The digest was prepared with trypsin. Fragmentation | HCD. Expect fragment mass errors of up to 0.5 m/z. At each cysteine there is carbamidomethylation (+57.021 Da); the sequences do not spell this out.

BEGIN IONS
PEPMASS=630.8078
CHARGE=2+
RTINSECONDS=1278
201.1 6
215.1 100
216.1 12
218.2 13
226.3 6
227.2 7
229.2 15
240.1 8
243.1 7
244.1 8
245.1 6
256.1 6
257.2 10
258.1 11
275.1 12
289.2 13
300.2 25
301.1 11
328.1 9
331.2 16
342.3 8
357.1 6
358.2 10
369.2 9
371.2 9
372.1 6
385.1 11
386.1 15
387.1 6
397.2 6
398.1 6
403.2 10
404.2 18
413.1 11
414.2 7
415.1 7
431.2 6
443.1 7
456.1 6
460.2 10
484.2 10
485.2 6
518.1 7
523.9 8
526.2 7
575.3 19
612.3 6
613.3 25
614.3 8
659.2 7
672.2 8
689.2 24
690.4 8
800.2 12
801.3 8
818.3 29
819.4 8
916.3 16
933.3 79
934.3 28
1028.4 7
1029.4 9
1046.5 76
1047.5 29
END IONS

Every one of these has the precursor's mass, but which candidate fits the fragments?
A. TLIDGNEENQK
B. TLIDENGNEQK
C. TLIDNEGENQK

B fits best.

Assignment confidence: 0.99
Labelled peaks:
* 275.1 = y2 +QK
* 404.2 = y3 +E
* 518.1 = y4 +N
* 575.3 = y5 +G
* 689.2 = y6 +N
* 818.3 = y7 +E
* 933.3 = y8 +D
* 1046.5 = y9 +I
* 523.9 = y9++
* 215.1 = b2 +TL
* 328.1 = b3 +I
* 258.1 = y2-NH3
* 386.1 = y3-H2O
* 672.2 = y6-NH3
* 1028.4 = y9-H2O
* 1029.4 = y9-NH3
* 300.2 = a3
* 690.4 = y6 isotope
* 819.4 = y7 isotope
* 934.3 = y8 isotope
* 1047.5 = y9 isotope